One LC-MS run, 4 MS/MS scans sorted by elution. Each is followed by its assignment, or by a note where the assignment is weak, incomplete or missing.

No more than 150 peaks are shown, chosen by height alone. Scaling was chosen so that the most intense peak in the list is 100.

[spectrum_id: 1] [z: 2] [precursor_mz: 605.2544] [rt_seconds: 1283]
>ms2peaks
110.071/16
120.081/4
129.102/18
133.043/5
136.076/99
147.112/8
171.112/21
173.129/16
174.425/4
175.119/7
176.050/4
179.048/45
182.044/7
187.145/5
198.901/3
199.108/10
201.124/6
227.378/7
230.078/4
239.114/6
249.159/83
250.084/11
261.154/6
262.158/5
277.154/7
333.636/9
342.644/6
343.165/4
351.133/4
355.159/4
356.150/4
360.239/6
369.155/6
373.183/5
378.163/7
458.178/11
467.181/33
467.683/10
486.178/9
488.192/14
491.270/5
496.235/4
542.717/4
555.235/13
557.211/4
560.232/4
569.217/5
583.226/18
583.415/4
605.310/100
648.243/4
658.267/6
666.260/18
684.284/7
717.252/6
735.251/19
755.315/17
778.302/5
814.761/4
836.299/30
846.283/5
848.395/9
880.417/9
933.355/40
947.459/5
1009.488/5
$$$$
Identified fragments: 110.071 (imm(H)), 133.043 (imm(C(cam))), 136.076 (imm(Y)), 171.112 (int. PT-CO), 179.048 (y1), 199.108 (int. PT), 239.114 (int. HT), 249.159 (a2), 250.084 (y2), 277.154 (b2), 351.133 (y3), 458.178 (y8-H2O²⁺), 467.181 (y8²⁺), 467.683 (y8²⁺ 13C), 486.178 (int. TSC[Carbamidomethyl]H), 488.192 (y4), 583.226 (int. PTSC[Carbamidomethyl]H), 717.252 (y6-H2O), 735.251 (y6), 836.299 (y7), 933.355 (y8)
Rank 1: LYPTSC[Carbamidomethyl]HTAC[Carbamidomethyl] (prob. 99%)

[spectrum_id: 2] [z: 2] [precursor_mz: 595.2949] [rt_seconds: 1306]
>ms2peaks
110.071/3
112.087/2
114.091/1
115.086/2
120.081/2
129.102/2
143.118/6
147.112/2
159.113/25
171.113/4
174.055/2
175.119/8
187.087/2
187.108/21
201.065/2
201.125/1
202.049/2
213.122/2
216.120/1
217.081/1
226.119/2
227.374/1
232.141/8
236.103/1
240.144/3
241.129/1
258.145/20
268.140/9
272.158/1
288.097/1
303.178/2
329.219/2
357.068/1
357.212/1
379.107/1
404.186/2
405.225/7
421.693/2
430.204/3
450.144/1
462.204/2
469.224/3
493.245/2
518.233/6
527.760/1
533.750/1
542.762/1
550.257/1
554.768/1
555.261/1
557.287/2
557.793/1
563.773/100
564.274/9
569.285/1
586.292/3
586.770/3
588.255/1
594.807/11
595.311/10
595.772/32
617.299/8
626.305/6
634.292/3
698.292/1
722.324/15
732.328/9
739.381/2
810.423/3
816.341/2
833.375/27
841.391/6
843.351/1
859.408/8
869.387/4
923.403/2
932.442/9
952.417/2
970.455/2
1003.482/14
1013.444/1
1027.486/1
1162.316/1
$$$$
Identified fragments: 112.087 (imm(R-NH3)), 143.118 (int. VA-CO), 159.113 (a2), 171.113 (int. VA), 175.119 (y1), 187.108 (b2), 201.125 (int. VT), 217.081 (int. TD), 232.141 (y2), 258.145 (b3), 272.158 (int. AVT), 329.219 (a4), 357.212 (b4), 404.186 (y4), 518.233 (y5), 586.292 (prec-H2O²⁺), 617.299 (y6), 732.328 (y7), 816.341 (y8-NH3), 833.375 (y8), 932.442 (y9), 1003.482 (y10)
Rank 1: SVAVTDVNGDGR (prob. 99%)

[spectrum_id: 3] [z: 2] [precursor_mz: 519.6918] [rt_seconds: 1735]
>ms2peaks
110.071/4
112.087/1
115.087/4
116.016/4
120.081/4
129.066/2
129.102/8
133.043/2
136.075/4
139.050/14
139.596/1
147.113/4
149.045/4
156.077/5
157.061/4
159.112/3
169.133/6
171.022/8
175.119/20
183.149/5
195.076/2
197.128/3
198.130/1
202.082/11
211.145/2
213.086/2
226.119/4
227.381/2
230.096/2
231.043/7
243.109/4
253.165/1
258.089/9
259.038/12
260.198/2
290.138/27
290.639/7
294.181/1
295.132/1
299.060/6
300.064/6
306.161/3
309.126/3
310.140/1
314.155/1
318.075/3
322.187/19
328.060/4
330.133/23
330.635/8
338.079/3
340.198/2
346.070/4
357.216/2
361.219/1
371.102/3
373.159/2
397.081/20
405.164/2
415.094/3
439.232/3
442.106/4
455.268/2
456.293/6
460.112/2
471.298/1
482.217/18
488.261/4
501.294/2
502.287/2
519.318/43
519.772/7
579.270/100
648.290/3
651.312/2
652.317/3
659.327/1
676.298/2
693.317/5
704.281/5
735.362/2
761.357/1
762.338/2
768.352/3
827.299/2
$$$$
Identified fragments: 112.087 (imm(R-NH3)), 116.016 (a1), 120.081 (imm(F)), 133.043 (imm(C(cam))), 175.119 (y1), 202.082 (int. SN), 230.096 (int. PC[Carbamidomethyl]-CO), 231.043 (a2), 258.089 (int. PC[Carbamidomethyl]), 259.038 (b2), 290.138 (y4²⁺), 290.639 (y4²⁺ 13C), 318.075 (a3), 322.187 (y2), 328.060 (b3-H2O), 346.070 (b3), 442.106 (b4-H2O), 460.112 (b4), 482.217 (y3), 579.270 (y4), 693.317 (y5), 762.338 (y6-H2O)
Rank 1: C[Pyro-carbamidomethyl]DSNPC[Carbamidomethyl]FR (prob. 75%)

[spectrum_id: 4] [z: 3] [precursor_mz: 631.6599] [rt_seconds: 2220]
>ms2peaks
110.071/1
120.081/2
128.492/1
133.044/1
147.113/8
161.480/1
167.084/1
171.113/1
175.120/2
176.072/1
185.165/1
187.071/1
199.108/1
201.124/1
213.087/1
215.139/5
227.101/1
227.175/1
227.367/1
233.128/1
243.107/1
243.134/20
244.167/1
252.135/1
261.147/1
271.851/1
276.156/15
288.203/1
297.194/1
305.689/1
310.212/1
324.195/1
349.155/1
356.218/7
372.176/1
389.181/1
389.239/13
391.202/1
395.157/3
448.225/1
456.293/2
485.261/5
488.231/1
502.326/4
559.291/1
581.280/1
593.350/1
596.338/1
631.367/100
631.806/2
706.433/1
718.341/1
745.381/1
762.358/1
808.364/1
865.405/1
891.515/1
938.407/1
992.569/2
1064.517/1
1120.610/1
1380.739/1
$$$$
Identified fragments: 110.071 (imm(H)), 175.120 (y1), 199.108 (a2), 227.101 (b2), 288.203 (y2), 395.157 (b4-H2O), 456.293 (y4), 593.350 (y5), 706.433 (y6), 891.515 (y8), 992.569 (y9), 1120.610 (y10), 1380.739 (y12)
Rank 1: EPADVPYQTGQLHPAIR via the M+1 peak (prob. 90%)

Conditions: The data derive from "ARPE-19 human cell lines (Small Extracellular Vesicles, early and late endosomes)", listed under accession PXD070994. Derived from Homo sapiens. Sample conditions: strain: ARPE-19; material: small extracellular vesicles. The digest was prepared with trypsin. Recorded on Q Exactive HF.